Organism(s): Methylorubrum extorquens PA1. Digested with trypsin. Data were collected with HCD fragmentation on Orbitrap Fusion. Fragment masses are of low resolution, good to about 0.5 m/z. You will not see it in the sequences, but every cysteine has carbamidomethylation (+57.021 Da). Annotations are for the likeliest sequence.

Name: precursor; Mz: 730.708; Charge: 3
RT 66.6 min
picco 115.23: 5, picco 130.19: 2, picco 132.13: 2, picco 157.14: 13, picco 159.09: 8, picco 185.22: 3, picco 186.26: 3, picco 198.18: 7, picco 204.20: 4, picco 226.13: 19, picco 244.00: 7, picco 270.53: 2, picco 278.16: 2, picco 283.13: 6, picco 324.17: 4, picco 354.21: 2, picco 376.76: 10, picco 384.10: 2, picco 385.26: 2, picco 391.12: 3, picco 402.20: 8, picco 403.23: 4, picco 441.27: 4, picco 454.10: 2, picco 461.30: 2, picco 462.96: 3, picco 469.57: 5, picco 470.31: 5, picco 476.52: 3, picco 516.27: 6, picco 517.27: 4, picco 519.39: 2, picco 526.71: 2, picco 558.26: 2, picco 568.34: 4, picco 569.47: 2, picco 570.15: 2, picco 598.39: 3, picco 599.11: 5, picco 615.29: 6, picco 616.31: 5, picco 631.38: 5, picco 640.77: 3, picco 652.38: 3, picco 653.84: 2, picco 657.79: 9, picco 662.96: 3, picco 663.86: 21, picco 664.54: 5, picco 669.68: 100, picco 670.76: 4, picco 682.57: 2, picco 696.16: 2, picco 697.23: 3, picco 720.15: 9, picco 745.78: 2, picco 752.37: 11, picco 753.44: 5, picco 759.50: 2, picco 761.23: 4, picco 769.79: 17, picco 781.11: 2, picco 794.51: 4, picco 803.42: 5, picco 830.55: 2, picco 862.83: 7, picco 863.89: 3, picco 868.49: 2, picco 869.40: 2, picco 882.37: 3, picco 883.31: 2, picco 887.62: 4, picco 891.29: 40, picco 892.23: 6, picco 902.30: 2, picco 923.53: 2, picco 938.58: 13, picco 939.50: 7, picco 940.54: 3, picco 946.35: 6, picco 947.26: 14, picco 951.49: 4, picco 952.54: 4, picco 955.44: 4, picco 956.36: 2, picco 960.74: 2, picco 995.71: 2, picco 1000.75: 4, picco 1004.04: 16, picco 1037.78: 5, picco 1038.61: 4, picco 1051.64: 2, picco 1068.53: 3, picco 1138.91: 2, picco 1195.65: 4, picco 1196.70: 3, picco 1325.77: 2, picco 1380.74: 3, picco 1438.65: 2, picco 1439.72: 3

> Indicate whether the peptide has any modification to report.
Modifications to report: none.

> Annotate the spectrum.
204.20 y2 +GK, 402.20 y4 +PT, 516.27 y5 +N, 615.29 y6 +V, 938.58 y8 +WH, 1195.65 y11 +GTV, 662.96 y12++ +E, 769.79 y14++ +VN, 891.29 y16++ +GW, 669.68 y18+++ +PQ, 185.22 b2 +AL, 526.71 b10++, 157.14 a2, 376.76 y7++ or b7++, 720.15 y13++ or b13++, 752.37 y7 or b7, 159.09 immonium W, 939.50 y8 isotope, 1196.70 y11 isotope

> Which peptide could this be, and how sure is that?
ALPQGWVNEGTVWHVNPTGK (almost certain, 99%)

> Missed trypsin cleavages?
None.

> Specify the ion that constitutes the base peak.
Ion y18+++ is the peak at m/z 669.68: the last 18 residues (PQGWVNEGTVWHVNPTGK), charge 3+.

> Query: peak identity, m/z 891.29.
The peak at m/z 891.29 is assigned to y16++, which represents the last 16 residues (GWVNEGTVWHVNPTGK), charge 2+.

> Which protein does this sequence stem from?
S-adenosylmethionine synthase (metK, A9W731), residues 216 to 235.